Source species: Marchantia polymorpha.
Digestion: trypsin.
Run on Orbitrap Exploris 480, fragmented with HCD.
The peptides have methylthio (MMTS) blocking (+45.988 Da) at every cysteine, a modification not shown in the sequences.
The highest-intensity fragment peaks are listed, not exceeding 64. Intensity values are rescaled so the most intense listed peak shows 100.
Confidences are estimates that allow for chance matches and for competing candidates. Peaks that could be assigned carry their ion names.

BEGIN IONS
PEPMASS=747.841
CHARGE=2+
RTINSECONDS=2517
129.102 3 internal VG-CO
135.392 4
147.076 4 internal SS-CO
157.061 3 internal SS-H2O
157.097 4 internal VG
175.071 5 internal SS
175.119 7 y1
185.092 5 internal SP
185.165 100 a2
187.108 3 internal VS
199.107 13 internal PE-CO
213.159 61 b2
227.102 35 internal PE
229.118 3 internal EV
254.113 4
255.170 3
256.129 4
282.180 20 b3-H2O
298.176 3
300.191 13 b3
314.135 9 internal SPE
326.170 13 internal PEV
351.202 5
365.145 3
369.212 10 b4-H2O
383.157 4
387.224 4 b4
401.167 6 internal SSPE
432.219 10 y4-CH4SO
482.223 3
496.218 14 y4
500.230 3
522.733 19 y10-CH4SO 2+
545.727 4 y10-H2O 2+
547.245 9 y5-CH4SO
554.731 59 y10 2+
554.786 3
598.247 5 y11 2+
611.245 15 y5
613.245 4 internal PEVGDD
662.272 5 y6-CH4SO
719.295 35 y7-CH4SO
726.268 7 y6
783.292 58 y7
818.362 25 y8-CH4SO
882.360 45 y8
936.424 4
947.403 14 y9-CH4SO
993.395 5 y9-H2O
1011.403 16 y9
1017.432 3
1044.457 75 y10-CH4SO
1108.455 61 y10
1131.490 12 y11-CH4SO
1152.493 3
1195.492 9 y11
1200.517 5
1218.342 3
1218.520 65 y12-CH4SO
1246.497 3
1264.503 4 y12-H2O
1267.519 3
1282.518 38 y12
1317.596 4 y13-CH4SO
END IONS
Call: LVSSPEVGDDSSM[Oxidation]R
Probability correct: 0.99
Close rivals: none
Modified residues: oxidation on M13; Formula: C59H99N17O26S; Explained intensity: 94%; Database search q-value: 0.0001; Observed mass: 1493.667 Da; Order not fixed by the main ion series: L1-V2, S11-M13